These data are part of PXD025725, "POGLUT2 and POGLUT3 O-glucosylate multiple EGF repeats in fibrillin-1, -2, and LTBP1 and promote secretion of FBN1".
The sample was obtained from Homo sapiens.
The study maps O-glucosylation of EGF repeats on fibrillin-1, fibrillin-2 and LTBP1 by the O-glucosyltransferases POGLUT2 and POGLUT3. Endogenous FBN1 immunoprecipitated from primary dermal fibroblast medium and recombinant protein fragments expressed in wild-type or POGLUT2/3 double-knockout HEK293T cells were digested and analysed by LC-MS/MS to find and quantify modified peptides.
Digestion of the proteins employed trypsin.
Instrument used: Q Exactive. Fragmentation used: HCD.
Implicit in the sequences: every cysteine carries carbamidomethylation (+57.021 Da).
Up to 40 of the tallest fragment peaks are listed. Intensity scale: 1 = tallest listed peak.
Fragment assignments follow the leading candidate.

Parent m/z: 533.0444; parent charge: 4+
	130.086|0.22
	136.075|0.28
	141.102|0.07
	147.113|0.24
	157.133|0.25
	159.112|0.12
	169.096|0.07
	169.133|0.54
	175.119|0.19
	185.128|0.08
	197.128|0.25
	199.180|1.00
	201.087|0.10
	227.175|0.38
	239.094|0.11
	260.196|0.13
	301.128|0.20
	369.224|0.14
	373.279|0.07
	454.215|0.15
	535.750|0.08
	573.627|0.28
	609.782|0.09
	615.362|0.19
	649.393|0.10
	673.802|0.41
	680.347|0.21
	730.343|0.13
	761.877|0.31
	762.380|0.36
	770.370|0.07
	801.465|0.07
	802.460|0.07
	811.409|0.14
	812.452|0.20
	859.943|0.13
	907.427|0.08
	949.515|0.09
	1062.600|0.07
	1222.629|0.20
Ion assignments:
147.11	y(1) +K
260.20	y(2) +L
373.28	y(3) +L
649.39	y(5) +FE
812.45	y(6) +Y
949.52	y(7) +H
1062.60	y(8) +L
1222.63	y(9) +C
680.35	y(10)²⁺ +H
761.88	y(11)²⁺ +Y
811.41	y(12)²⁺ +V
859.94	y(13)²⁺ +P
573.63	y(13)³⁺
227.18	b(2) +LL
130.09	y(1)-NH3
199.18	a(2)
141.10	int. AP-CO
157.13	int. LA-CO
169.10	int. AP
169.13	int. PV-CO
185.13	int. LA
197.13	int. PV
301.13	int. YH
770.37	int. PVYHCL
136.08	Imm-Y
762.38	y(11)²⁺ M+1
Ranked matches:
1) LLLAPVYHCLHYFELLK (high)
Modifications: only the fixed ones | Elemental formula: C104H157N23O23S | Monoisotopic mass: 2128.1543 Da | Precursor error: -2.7 ppm | Matched intensity: 76% | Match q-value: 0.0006 | From protein: Son of sevenless homolog 1 (SOS1, Q07889) | Observed mass: 2128.148 Da